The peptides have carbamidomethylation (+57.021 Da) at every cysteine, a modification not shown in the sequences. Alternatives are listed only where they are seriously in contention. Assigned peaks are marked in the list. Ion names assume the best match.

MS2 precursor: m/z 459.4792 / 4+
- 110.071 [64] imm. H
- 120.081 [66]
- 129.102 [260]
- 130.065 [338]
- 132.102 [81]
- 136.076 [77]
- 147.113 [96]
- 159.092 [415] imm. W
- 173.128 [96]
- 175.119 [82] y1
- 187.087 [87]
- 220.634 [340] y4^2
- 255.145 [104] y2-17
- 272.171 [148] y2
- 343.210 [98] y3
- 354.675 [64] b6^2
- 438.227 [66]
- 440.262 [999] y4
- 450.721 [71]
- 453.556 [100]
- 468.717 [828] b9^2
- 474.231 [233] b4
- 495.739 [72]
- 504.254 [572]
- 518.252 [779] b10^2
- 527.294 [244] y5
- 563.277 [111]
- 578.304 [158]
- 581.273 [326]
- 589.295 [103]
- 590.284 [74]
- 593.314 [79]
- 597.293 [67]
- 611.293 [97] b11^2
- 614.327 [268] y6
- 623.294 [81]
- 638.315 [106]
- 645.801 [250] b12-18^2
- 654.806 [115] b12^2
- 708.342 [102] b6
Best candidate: RTSEPHGNGVWSSPAPR - 0.99
Monoisotopic mass: 1833.8870 Da; Share of listed intensity explained: 63%; Cleavages seen: 10 of 16; Observed mass: 1833.888 Da; Residues whose order the peaks leave open: R1-E4, P5-H6, G7-G9

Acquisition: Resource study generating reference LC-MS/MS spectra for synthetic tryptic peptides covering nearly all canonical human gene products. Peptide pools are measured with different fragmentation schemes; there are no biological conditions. MS2 fragmentation method: HCD. Sample: chemically synthesised peptides.